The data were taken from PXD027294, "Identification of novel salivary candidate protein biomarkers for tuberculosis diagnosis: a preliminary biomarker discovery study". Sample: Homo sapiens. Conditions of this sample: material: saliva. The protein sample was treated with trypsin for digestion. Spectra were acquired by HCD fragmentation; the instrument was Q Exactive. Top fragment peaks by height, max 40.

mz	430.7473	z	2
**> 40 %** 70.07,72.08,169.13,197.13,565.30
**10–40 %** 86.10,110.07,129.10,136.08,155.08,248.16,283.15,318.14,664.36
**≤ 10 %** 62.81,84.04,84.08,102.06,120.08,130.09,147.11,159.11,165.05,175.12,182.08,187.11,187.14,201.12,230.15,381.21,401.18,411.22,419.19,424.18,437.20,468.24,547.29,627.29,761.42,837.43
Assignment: VPVPGYTK
Posterior probability: 99%
Molecular formula: C41H65N9O11
Theoretical neutral mass: 859.4804 Da
Error: -0.4 ppm
Explained intensity: 82%
Taxon: Homo sapiens
Observed mass: 859.480 Da
Stretches of unproven order: none
Fragment assignments: {"70.07": "imm P", "72.08": "imm V", "84.08": "imm K-NH3", "129.10": "y1-H2O", "130.09": "y1-NH3", "136.08": "imm Y", "147.11": "y1", "155.08": "PG internal", "169.13": "a2", "197.13": "b2", "230.15": "y2-H2O", "248.16": "y2", "283.15": "y5++", "318.14": "PGY internal", "381.21": "y7++", "411.22": "y3", "468.24": "y4", "547.29": "y5-H2O", "565.30": "y5", "664.36": "y6", "761.42": "y7"}